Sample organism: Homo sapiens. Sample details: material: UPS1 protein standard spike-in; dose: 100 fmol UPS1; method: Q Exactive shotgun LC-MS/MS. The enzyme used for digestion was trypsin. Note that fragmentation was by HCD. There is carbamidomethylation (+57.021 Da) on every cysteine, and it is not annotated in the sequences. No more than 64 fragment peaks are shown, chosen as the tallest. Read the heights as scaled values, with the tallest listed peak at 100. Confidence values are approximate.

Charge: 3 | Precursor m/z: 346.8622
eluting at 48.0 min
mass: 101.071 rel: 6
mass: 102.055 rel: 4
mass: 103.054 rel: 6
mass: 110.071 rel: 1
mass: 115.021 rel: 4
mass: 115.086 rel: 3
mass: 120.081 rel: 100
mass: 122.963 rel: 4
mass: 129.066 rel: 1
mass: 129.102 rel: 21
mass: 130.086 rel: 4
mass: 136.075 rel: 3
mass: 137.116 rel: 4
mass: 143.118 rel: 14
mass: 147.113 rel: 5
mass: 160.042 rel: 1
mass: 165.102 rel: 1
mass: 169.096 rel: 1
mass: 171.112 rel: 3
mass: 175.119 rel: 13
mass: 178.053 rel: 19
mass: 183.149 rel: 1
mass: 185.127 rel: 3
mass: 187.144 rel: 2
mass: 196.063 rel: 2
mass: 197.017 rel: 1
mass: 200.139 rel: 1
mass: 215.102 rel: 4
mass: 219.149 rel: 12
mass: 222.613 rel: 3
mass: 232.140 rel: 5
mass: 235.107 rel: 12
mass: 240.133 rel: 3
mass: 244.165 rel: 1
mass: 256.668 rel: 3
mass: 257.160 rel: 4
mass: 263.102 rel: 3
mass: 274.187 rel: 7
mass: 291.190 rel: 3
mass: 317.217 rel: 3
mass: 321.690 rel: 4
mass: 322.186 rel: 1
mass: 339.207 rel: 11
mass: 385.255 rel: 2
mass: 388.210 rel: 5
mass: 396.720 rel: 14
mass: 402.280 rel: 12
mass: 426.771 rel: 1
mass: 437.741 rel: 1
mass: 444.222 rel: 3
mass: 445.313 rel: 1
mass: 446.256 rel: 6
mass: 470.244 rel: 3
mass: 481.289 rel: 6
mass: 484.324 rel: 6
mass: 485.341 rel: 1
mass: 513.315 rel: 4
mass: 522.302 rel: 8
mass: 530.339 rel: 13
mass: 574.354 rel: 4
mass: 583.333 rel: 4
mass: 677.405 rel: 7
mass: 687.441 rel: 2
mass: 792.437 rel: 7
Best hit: FVDFQKVR (0.99)
Modified residues: none | Formula: C49H75N13O12 | Observed mass: 1037.565 Da
Assigned peaks:
mass: 101.071 rel: 6 annotation: imm(Q)
mass: 102.055 rel: 4 annotation: ?
mass: 103.054 rel: 6 annotation: ?
mass: 110.071 rel: 1 annotation: ?
mass: 115.021 rel: 4 annotation: ?
mass: 115.086 rel: 3 annotation: ?
mass: 120.081 rel: 100 annotation: imm(F)
mass: 122.963 rel: 4 annotation: ?
mass: 129.066 rel: 1 annotation: ?
mass: 129.102 rel: 21 annotation: ?
mass: 130.086 rel: 4 annotation: ?
mass: 136.075 rel: 3 annotation: ?
mass: 137.116 rel: 4 annotation: ?
mass: 143.118 rel: 14 annotation: ?
mass: 147.113 rel: 5 annotation: ?
mass: 160.042 rel: 1 annotation: ?
mass: 165.102 rel: 1 annotation: ?
mass: 169.096 rel: 1 annotation: ?
mass: 171.112 rel: 3 annotation: ?
mass: 175.119 rel: 13 annotation: y(1)+
mass: 178.053 rel: 19 annotation: ?
mass: 183.149 rel: 1 annotation: ?
mass: 185.127 rel: 3 annotation: ?
mass: 187.144 rel: 2 annotation: ?
mass: 196.063 rel: 2 annotation: ?
mass: 197.017 rel: 1 annotation: ?
mass: 200.139 rel: 1 annotation: ?
mass: 215.102 rel: 4 annotation: VD internal
mass: 219.149 rel: 12 annotation: a(2)+
mass: 222.613 rel: 3 annotation: ?
mass: 232.140 rel: 5 annotation: ?
mass: 235.107 rel: 12 annotation: DF-CO internal
mass: 240.133 rel: 3 annotation: ?
mass: 244.165 rel: 1 annotation: ?
mass: 256.668 rel: 3 annotation: ?
mass: 257.160 rel: 4 annotation: y(2)-NH3+
mass: 263.102 rel: 3 annotation: DF internal
mass: 274.187 rel: 7 annotation: y(2)+
mass: 291.190 rel: 3 annotation: ?
mass: 317.217 rel: 3 annotation: ?
mass: 321.690 rel: 4 annotation: ?
mass: 322.186 rel: 1 annotation: ?
mass: 339.207 rel: 11 annotation: y(5)++
mass: 385.255 rel: 2 annotation: y(3)-NH3+
mass: 388.210 rel: 5 annotation: y(6)-NH3++
mass: 396.720 rel: 14 annotation: y(6)++
mass: 402.280 rel: 12 annotation: y(3)+
mass: 426.771 rel: 1 annotation: ?
mass: 437.741 rel: 1 annotation: y(7)-NH3++
mass: 444.222 rel: 3 annotation: ?
mass: 445.313 rel: 1 annotation: ?
mass: 446.256 rel: 6 annotation: y(7)++
mass: 470.244 rel: 3 annotation: ?
mass: 481.289 rel: 6 annotation: ?
mass: 484.324 rel: 6 annotation: ?
mass: 485.341 rel: 1 annotation: ?
mass: 513.315 rel: 4 annotation: y(4)-NH3+
mass: 522.302 rel: 8 annotation: ?
mass: 530.339 rel: 13 annotation: y(4)+
mass: 574.354 rel: 4 annotation: ?
mass: 583.333 rel: 4 annotation: ?
mass: 677.405 rel: 7 annotation: y(5)+
mass: 687.441 rel: 2 annotation: ?
mass: 792.437 rel: 7 annotation: y(6)+